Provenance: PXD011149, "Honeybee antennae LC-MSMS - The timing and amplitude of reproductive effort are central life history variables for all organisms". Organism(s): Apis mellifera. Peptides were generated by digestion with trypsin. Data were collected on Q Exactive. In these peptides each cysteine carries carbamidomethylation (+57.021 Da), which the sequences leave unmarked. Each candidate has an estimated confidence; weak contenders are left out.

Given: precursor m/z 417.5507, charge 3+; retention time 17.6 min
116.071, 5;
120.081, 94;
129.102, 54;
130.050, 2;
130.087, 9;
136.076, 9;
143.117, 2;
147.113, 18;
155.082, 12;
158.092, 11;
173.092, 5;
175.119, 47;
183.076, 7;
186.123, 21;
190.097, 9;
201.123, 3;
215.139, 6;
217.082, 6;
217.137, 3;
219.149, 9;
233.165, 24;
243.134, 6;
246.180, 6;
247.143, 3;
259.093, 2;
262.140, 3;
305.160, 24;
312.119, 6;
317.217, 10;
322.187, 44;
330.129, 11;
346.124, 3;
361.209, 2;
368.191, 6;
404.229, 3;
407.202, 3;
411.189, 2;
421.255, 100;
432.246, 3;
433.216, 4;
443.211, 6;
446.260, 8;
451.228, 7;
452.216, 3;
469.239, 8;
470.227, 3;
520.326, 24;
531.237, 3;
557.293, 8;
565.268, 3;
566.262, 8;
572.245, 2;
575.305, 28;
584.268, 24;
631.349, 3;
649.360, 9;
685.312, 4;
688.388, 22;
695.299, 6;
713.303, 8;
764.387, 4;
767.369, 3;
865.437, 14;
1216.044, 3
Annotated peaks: 120.081 imm. F, 158.092 y1-NH3, 173.092 a2, 175.119 y1, 183.076 b2-H2O, 186.123 internal-GK, 217.082 internal-TD, 219.149 internal-VF-CO, 247.143 internal-VF, 305.160 y2-NH3, 322.187 y2, 346.124 internal-TDE, 368.191 b4-H2O, 404.229 y3-NH3, 421.255 y3, 433.216 y7(2+), 443.211 internal-DEVV, 469.239 b5-H2O, 470.227 b5-NH3, 520.326 y4, 584.268 b6-H2O, 631.349 y5-H2O, 649.360 y5, 713.303 b7-H2O, 764.387 y6, 865.437 y7
Leading candidate: EAGKTDEVVFR
Estimated confidence: confident
Alternatives: none close
Modified residues: none
Calculated monoisotopic mass: 1249.6303 Da
Precursor error: +0.0 ppm
Explained intensity: 61%
Bonds covered: 7 of 10
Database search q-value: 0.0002
Source protein: Triosephosphate isomerase (Tpi, A4ZXC4)
Residues: 134-144
Precursor neutral mass: 1249.630 Da